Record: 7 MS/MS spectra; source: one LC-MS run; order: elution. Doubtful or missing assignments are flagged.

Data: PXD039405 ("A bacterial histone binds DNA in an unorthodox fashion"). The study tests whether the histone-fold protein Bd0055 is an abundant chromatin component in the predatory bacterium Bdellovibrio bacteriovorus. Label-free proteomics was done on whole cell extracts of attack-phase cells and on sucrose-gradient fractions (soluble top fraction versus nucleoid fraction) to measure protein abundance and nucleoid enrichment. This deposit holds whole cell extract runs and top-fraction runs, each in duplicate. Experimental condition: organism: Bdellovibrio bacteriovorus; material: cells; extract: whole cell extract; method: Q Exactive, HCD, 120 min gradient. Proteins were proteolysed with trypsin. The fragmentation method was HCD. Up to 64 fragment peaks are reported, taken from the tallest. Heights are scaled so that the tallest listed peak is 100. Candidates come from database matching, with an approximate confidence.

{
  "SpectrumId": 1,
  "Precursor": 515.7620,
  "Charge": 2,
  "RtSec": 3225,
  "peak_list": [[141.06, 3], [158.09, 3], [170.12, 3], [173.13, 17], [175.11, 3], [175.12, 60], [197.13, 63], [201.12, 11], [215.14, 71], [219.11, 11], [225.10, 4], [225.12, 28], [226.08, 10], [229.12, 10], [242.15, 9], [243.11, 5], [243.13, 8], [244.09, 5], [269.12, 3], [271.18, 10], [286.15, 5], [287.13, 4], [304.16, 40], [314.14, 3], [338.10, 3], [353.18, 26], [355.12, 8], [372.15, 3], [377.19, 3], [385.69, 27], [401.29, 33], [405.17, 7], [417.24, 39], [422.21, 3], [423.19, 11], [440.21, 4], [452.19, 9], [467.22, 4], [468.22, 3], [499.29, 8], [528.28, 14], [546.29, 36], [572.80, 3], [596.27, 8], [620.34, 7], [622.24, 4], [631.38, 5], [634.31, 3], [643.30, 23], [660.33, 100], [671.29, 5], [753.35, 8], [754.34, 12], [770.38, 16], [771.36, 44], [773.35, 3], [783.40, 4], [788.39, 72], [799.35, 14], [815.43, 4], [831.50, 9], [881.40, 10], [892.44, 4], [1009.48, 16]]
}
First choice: ELQNEIER
Match confidence: firm
Annotation: 158.09 -> y1-NH3+; 175.12 -> y1+; 215.14 -> a2+; 225.12 -> b2-H2O+; 226.08 -> NE-H2O internal; 242.15 -> LQ internal; 243.11 -> QN internal; 243.13 -> b2+; 244.09 -> NE internal; 286.15 -> y2-H2O+; 287.13 -> y2-NH3+; 304.16 -> y2+; 353.18 -> b3-H2O+; 372.15 -> QNE internal; 385.69 -> y6-H2O++; 417.24 -> y3+; 467.22 -> b4-H2O+; 528.28 -> y4-H2O+; 546.29 -> y4+; 596.27 -> b5-H2O+; 643.30 -> y5-NH3+; 660.33 -> y5+; 770.38 -> y6-H2O+; 771.36 -> y6-NH3+; 788.39 -> y6+

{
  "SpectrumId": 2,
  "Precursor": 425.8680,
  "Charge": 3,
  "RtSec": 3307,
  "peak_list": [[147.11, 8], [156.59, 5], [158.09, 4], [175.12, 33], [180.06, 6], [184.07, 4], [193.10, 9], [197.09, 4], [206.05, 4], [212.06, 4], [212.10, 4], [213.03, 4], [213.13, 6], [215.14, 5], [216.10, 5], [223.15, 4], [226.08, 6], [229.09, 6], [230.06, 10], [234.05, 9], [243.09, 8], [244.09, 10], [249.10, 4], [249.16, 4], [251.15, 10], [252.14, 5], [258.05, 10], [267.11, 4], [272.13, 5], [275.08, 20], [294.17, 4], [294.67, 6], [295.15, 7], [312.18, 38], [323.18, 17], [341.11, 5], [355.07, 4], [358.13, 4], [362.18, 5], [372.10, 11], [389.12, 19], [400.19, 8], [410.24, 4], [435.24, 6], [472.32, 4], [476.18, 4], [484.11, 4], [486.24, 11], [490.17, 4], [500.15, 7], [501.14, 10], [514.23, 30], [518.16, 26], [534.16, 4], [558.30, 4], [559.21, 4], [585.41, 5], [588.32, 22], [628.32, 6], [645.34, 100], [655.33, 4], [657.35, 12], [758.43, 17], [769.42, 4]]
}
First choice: C[Carbamidomethyl]NNEIGYLHR
Match confidence: firm
Annotation: 156.59 -> y2++; 158.09 -> y1-NH3+; 175.12 -> y1+; 213.13 -> y3++; 216.10 -> NE-CO internal; 223.15 -> LH-CO internal; 226.08 -> NE-H2O internal; 229.09 -> NN internal; 244.09 -> NE internal; 251.15 -> LH internal; 258.05 -> b2-NH3+; 275.08 -> b2+; 294.17 -> y2-H2O+; 294.67 -> y4++; 295.15 -> y2-NH3+; 312.18 -> y2+; 323.18 -> y5++; 358.13 -> NNE internal; 372.10 -> b3-NH3+; 389.12 -> b3+; 435.24 -> y7-H2O++; 490.17 -> a4+; 500.15 -> b4-H2O+; 501.14 -> b4-NH3+; 518.16 -> b4+; 588.32 -> y4+; 628.32 -> y5-NH3+; 645.34 -> y5+; 758.43 -> y6+

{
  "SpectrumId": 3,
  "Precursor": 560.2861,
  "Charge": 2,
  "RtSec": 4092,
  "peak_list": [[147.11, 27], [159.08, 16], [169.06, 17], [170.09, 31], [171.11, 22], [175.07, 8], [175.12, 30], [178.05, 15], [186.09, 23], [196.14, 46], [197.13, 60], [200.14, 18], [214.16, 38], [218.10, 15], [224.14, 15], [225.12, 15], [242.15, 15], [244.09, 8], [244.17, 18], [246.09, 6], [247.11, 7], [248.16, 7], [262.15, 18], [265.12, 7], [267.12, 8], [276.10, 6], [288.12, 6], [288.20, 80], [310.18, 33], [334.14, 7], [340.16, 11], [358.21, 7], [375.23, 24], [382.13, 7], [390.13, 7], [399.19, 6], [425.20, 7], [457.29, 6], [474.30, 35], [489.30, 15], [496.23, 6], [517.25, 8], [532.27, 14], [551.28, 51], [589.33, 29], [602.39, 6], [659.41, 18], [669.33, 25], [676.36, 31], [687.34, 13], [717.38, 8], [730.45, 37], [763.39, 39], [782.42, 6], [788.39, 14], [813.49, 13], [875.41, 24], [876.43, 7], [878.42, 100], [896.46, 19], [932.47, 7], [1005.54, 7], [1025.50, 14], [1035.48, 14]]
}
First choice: QIDSSDVLSR
Match confidence: firm
Annotation: 175.12 -> y1+; 214.16 -> a2+; 224.14 -> b2-H2O+; 225.12 -> b2-NH3+; 242.15 -> b2+; 262.15 -> y2+; 358.21 -> y3-NH3+; 375.23 -> y3+; 474.30 -> y4+; 551.28 -> p-H2O++; 589.33 -> y5+; 676.36 -> y6+; 763.39 -> y7+; 878.42 -> y8+
Probably mixed in: NMSTYVDYK (2+, m/z 560.75): 147.11 -> y1+; 246.09 -> b2+; 310.18 -> y2+; 425.20 -> y3+; 687.34 -> y5+; 788.39 -> y6+; 875.41 -> y7+

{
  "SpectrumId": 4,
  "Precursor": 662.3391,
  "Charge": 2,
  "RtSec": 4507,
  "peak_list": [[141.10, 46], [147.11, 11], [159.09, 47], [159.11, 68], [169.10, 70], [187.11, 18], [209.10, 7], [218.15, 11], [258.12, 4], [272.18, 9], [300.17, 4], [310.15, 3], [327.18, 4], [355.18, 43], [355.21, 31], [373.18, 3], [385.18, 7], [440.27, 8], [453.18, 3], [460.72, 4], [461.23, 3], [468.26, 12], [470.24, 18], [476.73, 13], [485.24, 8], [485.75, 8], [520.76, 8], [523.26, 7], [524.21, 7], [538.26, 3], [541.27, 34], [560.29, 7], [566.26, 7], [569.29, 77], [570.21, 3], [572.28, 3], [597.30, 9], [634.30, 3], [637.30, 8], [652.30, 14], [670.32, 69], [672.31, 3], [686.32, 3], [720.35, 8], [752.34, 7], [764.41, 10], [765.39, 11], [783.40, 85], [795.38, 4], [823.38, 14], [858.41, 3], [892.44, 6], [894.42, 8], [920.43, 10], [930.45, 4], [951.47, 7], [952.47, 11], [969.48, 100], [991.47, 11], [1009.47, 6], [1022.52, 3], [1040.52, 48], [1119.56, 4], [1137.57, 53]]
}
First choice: SVPAWLEADHAK
Match confidence: firm
Annotation: 147.11 -> y1+; 159.09 -> immonium W; 159.11 -> a2+; 169.10 -> b2-H2O+; 187.11 -> b2+; 209.10 -> HA internal; 218.15 -> y2+; 258.12 -> AW internal; 272.18 -> WL-CO internal; 300.17 -> WL internal; 355.18 -> PAW internal; 355.21 -> y3+; 453.18 -> EADH internal; 468.26 -> PAWL internal; 470.24 -> y4+; 476.73 -> y8-NH3++; 485.24 -> y8++; 485.75 -> y8++ 13C; 520.76 -> y9++; 523.26 -> b5-H2O+; 541.27 -> b5+; 560.29 -> y10-H2O++; 569.29 -> y10++; 597.30 -> PAWLE internal; 652.30 -> y6-H2O+; 670.32 -> y6+; 765.39 -> b7-H2O+; 783.40 -> b7+; 951.47 -> b9-H2O+; 969.48 -> b9+; 1040.52 -> y9+; 1119.56 -> y10-H2O+; 1137.57 -> y10+

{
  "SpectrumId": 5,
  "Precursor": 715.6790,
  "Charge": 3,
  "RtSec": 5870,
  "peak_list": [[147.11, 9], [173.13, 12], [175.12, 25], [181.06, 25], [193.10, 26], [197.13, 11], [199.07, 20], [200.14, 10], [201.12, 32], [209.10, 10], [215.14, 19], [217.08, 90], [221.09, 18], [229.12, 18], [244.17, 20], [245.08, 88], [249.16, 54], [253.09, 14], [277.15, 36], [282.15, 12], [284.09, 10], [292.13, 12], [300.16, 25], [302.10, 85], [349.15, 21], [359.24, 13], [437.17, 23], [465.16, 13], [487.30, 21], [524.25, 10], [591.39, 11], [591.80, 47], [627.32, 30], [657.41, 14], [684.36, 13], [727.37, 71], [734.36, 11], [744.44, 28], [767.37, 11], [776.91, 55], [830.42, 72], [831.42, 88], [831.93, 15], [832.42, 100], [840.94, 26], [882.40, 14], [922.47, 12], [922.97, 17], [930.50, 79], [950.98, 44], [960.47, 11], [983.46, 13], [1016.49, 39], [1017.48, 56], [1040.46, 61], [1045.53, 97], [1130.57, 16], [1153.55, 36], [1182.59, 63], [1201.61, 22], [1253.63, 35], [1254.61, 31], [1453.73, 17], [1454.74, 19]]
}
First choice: DEGYQVSLAHDGESGIQAIR
Match confidence: firm
Annotation: 173.13 -> SL-CO internal; 175.12 -> y1+; 193.10 -> GY-CO internal; 201.12 -> SL internal; 209.10 -> AH internal; 217.08 -> a2+; 221.09 -> GY internal; 245.08 -> b2+; 253.09 -> HD internal; 284.09 -> b3-H2O+; 292.13 -> YQ internal; 302.10 -> b3+; 349.15 -> GYQ internal; 359.24 -> y3+; 437.17 -> a4+; 465.16 -> b4+; 487.30 -> y4+; 591.80 -> y11++; 627.32 -> y12++; 657.41 -> y6+; 727.37 -> y14++; 744.44 -> y7+; 776.91 -> y15++; 831.93 -> y16-H2O++; 832.42 -> y16-NH3++; 840.94 -> y16++; 922.47 -> y17++; 922.97 -> y17++ 13C; 930.50 -> y9+; 950.98 -> y18++; 1045.53 -> y10+; 1182.59 -> y11+; 1253.63 -> y12+; 1453.73 -> y14+; 1454.74 -> y14+ 13C

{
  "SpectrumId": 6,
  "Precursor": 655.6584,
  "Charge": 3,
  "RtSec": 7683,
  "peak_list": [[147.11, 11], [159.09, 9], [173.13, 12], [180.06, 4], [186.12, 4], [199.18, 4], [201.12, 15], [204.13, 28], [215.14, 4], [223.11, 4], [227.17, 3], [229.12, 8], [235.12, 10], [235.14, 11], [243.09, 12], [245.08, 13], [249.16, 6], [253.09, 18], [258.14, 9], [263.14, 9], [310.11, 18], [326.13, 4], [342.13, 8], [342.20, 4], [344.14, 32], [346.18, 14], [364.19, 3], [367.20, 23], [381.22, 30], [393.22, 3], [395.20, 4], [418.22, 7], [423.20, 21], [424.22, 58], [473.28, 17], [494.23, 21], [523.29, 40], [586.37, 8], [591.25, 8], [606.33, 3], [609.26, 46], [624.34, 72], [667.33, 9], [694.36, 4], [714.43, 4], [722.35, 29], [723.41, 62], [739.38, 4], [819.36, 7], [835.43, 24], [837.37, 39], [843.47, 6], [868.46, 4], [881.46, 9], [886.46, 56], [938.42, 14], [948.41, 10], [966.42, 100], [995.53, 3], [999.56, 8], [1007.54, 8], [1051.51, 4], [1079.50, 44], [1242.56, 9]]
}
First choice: DHGLADLDELYVTVGYGK
Match confidence: tentative
Could also be: DHGIADLDELYVTVGYGK - tentative
The I/L forms fit the peaks equally well.
Annotation (first sequence): 147.11 -> y1+; 173.13 -> VT-CO internal; 186.12 -> y2-H2O+; 201.12 -> VT internal; 204.13 -> y2+; 229.12 -> DL internal; 235.14 -> YV-CO internal; 245.08 -> DE internal; 253.09 -> b2+; 258.14 -> TVG internal; 263.14 -> YV internal; 310.11 -> b3+; 344.14 -> DLD internal; 346.18 -> YVT-H2O internal; 364.19 -> YVT internal; 367.20 -> y3+; 395.20 -> a4+; 423.20 -> b4+; 424.22 -> y4+; 494.23 -> b5+; 523.29 -> y5+; 591.25 -> b6-H2O+; 606.33 -> y6-H2O+; 609.26 -> b6+; 624.34 -> y6+; 722.35 -> b7+; 723.41 -> y7+; 819.36 -> b8-H2O+; 837.37 -> b8+; 886.46 -> y8+; 938.42 -> a9+; 948.41 -> b9-H2O+; 966.42 -> b9+; 999.56 -> y9+; 1051.51 -> a10+; 1079.50 -> b10+; 1242.56 -> b11+

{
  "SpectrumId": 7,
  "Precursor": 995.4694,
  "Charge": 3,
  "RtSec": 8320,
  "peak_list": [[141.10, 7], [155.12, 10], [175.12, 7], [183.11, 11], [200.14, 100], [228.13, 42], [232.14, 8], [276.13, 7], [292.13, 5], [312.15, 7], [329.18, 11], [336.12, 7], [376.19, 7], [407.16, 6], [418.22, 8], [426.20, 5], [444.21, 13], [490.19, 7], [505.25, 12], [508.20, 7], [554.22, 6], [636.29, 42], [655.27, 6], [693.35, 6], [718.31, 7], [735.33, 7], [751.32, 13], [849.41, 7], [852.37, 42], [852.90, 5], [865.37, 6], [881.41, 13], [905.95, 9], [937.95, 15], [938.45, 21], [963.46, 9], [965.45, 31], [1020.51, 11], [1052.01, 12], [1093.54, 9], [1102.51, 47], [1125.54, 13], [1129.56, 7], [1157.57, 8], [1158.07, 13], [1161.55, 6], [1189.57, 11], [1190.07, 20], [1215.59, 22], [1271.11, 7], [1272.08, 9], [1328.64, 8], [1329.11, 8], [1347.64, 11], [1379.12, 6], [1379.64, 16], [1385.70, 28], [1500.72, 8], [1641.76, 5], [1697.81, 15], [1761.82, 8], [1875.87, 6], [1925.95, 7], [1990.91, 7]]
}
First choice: NITDYGAFIDLGGM[Oxidation]DGLLHITDMSWGR
Match confidence: firm
Annotation: 175.12 -> y1+; 200.14 -> a2+; 228.13 -> b2+; 232.14 -> y2+; 276.13 -> GAF internal; 292.13 -> YGA internal; 312.15 -> b3-NH3+; 329.18 -> b3+; 336.12 -> DYG internal; 376.19 -> FID internal; 407.16 -> DYGA internal; 418.22 -> y3+; 426.20 -> b4-H2O+; 444.21 -> b4+; 505.25 -> y4+; 636.29 -> y5+; 693.35 -> y12++; 718.31 -> b7-NH3+; 735.33 -> b7+; 751.32 -> y6+; 849.41 -> y16-CH4SO++; 852.37 -> y7+; 852.90 -> y15++; 865.37 -> b8-NH3+; 881.41 -> y16++; 905.95 -> y17-CH4SO++; 937.95 -> y17++; 938.45 -> y17++ 13C; 965.45 -> y8+; 1052.01 -> y19++; 1093.54 -> y20-CH4SO++; 1102.51 -> y9+; 1125.54 -> y20++; 1157.57 -> y22-CH4SO++; 1158.07 -> y22-CH4SO++ 13C; 1189.57 -> y22++; 1190.07 -> y22++ 13C; 1215.59 -> y10+; 1271.11 -> y23++; 1385.70 -> y12+; 1500.72 -> y13+; 1697.81 -> y16-CH4SO+; 1761.82 -> y16+